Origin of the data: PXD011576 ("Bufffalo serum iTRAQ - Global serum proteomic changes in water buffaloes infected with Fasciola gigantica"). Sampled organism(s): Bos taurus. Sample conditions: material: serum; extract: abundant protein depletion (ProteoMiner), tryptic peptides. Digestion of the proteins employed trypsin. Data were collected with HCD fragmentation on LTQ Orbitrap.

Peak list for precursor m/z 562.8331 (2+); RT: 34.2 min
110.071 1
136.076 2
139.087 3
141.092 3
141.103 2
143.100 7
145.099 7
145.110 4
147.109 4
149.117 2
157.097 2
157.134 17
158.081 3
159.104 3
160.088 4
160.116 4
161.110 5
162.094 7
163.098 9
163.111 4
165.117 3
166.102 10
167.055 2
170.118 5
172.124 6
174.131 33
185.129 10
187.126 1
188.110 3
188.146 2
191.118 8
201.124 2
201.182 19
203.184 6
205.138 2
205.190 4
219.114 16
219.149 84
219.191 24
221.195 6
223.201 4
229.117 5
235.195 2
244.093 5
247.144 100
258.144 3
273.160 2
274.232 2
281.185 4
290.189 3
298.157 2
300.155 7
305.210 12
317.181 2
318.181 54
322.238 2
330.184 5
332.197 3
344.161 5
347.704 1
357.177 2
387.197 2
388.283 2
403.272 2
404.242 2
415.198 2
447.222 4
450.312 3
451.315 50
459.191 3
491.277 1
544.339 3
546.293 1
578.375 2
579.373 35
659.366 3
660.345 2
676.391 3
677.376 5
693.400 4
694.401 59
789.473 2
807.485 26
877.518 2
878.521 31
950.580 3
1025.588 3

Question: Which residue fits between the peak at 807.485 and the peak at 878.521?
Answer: The gap is 71.036, which matches alanine (A), residue mass 71.037.

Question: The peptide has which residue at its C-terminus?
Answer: The residue is lysine (K).

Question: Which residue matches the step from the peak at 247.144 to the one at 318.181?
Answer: The gap comes to 71.037. The residue that fits is alanine (A), residue mass 71.037.

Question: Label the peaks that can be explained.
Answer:
- y1 +K[+304.2054], 451.315
- y2 +Q, 579.373
- y3 +D, 694.401
- y4 +L, 807.485
- y4^2, 404.242
- y5 +A, 878.521
- y6 +F, 1025.588
- b2 +VF, 247.144
- b3 +A, 318.181
- b5 +LD, 546.293
- y3-H2O, 676.391
- y3-NH3, 677.376
- y4-H2O, 789.473
- a2, 219.149
- a3, 290.189
- int AL-CO, 157.134
- int AL, 185.129
- int FA-CO, 191.118
- int LD-CO, 201.124
- int FA, 219.114
- int LD, 229.117
- int DQ, 244.093
- int ALD, 300.155
- int FAL, 332.197
- int LDQ, 357.177
- int FALD, 447.222
- whole tag, 305.210

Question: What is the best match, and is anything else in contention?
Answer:
- VFALDQK[+304.2054] (99%)